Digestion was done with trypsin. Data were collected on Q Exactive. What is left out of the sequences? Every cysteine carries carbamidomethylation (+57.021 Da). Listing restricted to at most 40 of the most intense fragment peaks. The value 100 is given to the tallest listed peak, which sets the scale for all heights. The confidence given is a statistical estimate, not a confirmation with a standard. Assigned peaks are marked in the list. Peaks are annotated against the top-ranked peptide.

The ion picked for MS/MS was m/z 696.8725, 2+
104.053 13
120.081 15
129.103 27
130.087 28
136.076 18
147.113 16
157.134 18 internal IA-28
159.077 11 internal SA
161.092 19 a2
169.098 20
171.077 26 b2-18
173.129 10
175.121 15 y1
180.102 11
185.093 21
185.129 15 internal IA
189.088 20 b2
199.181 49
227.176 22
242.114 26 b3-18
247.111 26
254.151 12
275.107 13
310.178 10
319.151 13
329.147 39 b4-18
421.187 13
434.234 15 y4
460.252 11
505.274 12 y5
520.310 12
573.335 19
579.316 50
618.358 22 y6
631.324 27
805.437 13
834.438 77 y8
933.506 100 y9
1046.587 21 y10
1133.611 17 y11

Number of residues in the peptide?
14 residues.

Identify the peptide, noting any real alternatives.
TSASIVSEIAGTTR
Posterior probability: 99%
Other possibilities: n/a

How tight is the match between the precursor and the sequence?
The theoretical value, m/z 696.8701, yields a relative error of +3.5 ppm.

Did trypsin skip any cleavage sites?
None present.

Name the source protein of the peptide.
GTPase Der (der, A0AA87TFI5, Treponema medium), residues 249 to 262.